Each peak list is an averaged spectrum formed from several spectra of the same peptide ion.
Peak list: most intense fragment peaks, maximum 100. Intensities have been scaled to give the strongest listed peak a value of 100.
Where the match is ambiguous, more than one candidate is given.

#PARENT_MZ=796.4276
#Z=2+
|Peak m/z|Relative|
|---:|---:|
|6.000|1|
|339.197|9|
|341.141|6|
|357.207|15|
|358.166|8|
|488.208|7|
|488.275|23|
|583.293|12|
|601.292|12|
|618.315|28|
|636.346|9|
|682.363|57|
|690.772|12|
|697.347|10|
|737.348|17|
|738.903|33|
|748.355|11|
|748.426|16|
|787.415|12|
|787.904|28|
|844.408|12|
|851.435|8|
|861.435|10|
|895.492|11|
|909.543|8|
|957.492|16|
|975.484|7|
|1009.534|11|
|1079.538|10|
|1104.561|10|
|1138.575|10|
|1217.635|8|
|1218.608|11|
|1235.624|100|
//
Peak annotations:
- b3-18, 339.197
- internal-PEN, 341.141
- b3, 357.207
- y3-17, 358.166
- internal-PENF, 488.208
- y4, 488.275
- internal-PENFL, 601.292
- y10^2, 618.315
- y11^2, 682.363
- b6, 697.347
- y12^2, 738.903
- internal-PENFLF, 748.355
- y6, 748.426
- p-18^2, 787.415
- p-17^2, 787.904
- b7, 844.408
- y7, 895.492
- b8, 957.492
- y8, 1009.534
- b9, 1104.561
- y9, 1138.575
- b10, 1217.635
- y10-17, 1218.608
- y10, 1235.624
Peptide: DLKPENFLFLNNK
Estimated probability: 99%
Next best: n/a
Modifications: none
Molecular formula: C74H114N18O21
Matched intensity: 83%
Bond coverage: 10 of 12

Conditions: The sample was obtained from Zea mays. Dissociation method: CID.